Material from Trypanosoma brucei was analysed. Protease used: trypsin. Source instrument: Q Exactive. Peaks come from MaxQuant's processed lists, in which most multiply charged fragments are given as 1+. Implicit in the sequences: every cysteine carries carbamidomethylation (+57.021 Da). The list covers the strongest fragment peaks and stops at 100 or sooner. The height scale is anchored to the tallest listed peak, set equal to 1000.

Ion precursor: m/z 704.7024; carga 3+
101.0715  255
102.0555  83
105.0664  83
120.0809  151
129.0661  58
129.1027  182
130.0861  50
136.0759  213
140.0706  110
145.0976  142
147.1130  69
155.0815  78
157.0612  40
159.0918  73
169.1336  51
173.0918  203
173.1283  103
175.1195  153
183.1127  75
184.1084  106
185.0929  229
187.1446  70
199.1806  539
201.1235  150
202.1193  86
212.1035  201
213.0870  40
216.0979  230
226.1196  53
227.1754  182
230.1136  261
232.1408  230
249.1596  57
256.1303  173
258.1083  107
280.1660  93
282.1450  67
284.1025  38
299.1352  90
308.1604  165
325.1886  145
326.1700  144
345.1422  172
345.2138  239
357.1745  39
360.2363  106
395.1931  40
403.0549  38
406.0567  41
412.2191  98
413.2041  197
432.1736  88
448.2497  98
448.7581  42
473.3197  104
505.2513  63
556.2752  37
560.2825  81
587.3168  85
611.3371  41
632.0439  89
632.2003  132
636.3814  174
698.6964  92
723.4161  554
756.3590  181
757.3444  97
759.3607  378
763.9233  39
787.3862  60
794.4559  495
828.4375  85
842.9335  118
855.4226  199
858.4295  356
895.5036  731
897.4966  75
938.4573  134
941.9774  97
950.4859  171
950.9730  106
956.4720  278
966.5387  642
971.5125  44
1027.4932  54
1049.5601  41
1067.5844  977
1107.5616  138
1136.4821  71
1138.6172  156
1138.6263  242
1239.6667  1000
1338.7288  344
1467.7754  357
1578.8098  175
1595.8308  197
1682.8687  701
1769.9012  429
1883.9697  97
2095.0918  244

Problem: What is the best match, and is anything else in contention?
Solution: QTLSSQEVTATATASYLKGR, very strong

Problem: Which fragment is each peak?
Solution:
mz,ion
101.07,a1
102.06,imm(E)
136.08,imm(Y)
145.10,internal-TA-CO
155.08,internal-TA-H2O
173.09,internal-TA
173.13,internal-LS-CO
175.12,y1
183.11,internal-LS-H2O
201.12,internal-LS
202.12,a2
212.10,b2-H2O
213.09,b2-NH3
216.10,internal-SQ
230.11,b2
232.14,y2
258.11,internal-QE
325.19,b3-H2O
326.17,b3-NH3
345.14,internal-SQE
357.17,internal-QEV
360.24,y3
412.22,b4-H2O
413.20,b4-NH3
432.17,internal-SSQE
448.25,y8 2+
473.32,y4
611.34,y12-H2O 2+
636.38,y5
698.70,prec-H2O 3+
723.42,y6
756.36,b7-H2O
757.34,b7-NH3
794.46,y7
855.42,b8-H2O
895.50,y8
956.47,b9-H2O
966.54,y9
1027.49,b10-H2O
1049.56,y10-H2O
1067.58,y10
1138.62,y11
1239.67,y12
1338.73,y13
1467.78,y14
1578.81,y15-NH3
1595.83,y15
1682.87,y16
1769.90,y17